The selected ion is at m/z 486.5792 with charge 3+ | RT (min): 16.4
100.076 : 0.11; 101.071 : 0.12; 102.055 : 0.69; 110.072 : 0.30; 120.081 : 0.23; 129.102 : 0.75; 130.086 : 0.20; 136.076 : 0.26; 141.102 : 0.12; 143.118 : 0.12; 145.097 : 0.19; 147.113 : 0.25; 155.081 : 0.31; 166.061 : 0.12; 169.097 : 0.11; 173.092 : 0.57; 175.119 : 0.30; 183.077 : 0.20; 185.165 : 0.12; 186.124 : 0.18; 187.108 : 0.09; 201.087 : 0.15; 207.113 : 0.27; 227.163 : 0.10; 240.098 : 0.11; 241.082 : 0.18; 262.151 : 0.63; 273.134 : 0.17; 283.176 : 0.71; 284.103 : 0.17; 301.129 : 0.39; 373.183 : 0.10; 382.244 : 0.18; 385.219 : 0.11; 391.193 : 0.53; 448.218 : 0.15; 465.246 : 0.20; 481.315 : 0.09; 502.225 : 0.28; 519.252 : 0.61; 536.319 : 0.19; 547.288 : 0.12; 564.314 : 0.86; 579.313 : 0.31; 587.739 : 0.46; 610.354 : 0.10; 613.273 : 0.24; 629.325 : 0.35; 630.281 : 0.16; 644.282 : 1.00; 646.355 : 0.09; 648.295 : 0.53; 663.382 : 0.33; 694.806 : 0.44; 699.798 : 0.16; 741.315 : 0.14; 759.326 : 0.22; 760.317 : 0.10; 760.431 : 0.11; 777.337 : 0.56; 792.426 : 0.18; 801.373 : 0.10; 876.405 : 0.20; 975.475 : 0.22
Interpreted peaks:
* 101.071 = imm. Q
* 102.055 = a1
* 141.102 = internal-AP-CO
* 169.097 = internal-AP
* 173.092 = a2
* 175.119 = y1
* 183.077 = b2-H2O
* 201.087 = b2
* 262.151 = y2
* 283.176 = internal-PK(+57.02)
* 373.183 = y3-H2O
* 382.244 = internal-PK(+57.02)V
* 391.193 = y3
* 465.246 = b4-H2O
* 481.315 = internal-PK(+57.02)VV
* 502.225 = y4-NH3
* 519.252 = y4
* 564.314 = b5-H2O
* 610.354 = internal-PK(+57.02)VVE
* 629.325 = y10 2+
* 630.281 = y5-H2O
* 648.295 = y5
* 663.382 = b6-H2O
* 759.326 = y6-H2O
* 760.317 = y6-NH3
* 777.337 = y6
* 792.426 = b7-H2O
* 876.405 = y7
* 975.475 = y8
Candidate sequences:
1) EAPK(+57.02)VVEEQESR - likely, 75%

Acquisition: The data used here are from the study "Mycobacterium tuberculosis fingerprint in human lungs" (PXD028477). Species listed for the study: Homo sapiens and Mycobacterium tuberculosis H37Rv. Recorded for this sample: material: exhaled breath condensate; extract: total protein, trypsin digest. The proteins had been digested by trypsin. Acquired on Q Exactive HF-X.